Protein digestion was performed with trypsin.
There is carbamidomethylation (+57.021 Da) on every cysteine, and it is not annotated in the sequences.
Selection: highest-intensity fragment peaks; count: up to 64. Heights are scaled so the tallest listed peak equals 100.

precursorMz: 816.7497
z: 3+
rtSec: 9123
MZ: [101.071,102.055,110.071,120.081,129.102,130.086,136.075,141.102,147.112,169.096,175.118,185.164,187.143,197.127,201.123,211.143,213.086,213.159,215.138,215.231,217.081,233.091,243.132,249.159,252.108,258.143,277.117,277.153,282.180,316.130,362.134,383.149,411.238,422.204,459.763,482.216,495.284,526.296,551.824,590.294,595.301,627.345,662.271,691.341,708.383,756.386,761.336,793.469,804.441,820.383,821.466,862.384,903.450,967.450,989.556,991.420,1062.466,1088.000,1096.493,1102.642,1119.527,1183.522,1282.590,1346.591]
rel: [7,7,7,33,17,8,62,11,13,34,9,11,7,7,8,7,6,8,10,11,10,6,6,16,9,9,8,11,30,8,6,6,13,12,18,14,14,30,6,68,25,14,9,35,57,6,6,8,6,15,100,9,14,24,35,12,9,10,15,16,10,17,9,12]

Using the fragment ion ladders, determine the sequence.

Charge 3+ and m/z 816.7497 put the neutral mass of the precursor at 2447.227 Da.

y series read C-terminus first; origin at water plus a proton (19.018):
y1 147.112: +128.094 = K
y3 422.204: +275.092 = a gap that may be M(+15.99) + Q (this step gives no order)
y5 590.294: +168.090 = a gap that may be A + P (this step gives no order)
y6 691.341: +101.047 = T
y7 820.383: +129.042 = E
y8 967.450: +147.067 = F
y9 1096.493: +129.043 = E
y10 1183.522: +87.029 = S
y11 1346.591: +163.069 = Y
The last y ion falls 1101.64 short of MH+, which corresponds to residues left unassigned

Start at 1.007 (a proton) and follow the b series from the N-terminus:
b2 252.108: +251.101 = a gap that may be H + N (this step gives no order)
b3 383.149: +131.041 = M
b4 482.216: +99.067 = V
b5 595.301: +113.085 = L/I
b6 708.383: +113.082 = L/I
b7 821.466: +113.083 = L/I
b9 989.556: +168.090 = a gap that may be A + P (this step gives no order)
b10 1102.642: +113.086 = L/I

Putting the steps together: (251.101 Da)MVLLL(168.090 Da)LYSEFET(168.090 Da)(275.092 Da)K. This is not a full sequence. Read L as L or I.

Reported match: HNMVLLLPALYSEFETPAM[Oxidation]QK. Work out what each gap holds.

The gap of 251.101 is HN, calculated 251.102.
The gap of 168.090 is PA, calculated 168.090.
The gap of 168.090 is PA, calculated 168.090.
The gap of 275.092 is M[Oxidation]Q, calculated 275.094.
Whole peptide: calculated 2447.223 Da, measured 2447.227.

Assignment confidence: 0.99
Interpreted peaks: {"b7": 821.47, "y5": 590.29, "imm Y": 136.08, "b6": 708.38, "y6": 691.34, "b9": 989.56, "internal-PA": 169.10, "imm F": 120.08, "y5-CH4SO": 526.30, "internal-LPA": 282.18, "b5": 595.30, "y8": 967.45, "b8²⁺": 459.76, "y1-H2O": 129.10, "y10": 1183.52, "b10": 1102.64, "internal-LY-CO": 249.16, "y9": 1096.49, "y7": 820.38, "y8-CH4SO": 903.45, "b9²⁺": 495.28, "y6-CH4SO": 627.35, "b4": 482.22, "b7²⁺": 411.24, "y1": 147.11, "y3": 422.20, "y11": 1346.59, "internal-LY": 277.15, "internal-PA-CO": 141.10, "internal-VL-CO": 185.16, "internal-SE": 217.08, "y10-CH4SO": 1119.53, "b2": 252.11, "y2-NH3": 258.14, "y11-CH4SO": 1282.59, "internal-VL": 213.16, "a7": 793.47, "internal-EF": 277.12, "internal-PAM[Oxidation]": 316.13, "y1-NH3": 130.09, "imm Q": 101.07, "imm E": 102.06, "imm H": 110.07, "internal-LP": 211.14, "b3": 383.15, "b7-NH3": 804.44, "y7-CH4SO": 756.39, "b10²⁺": 551.82}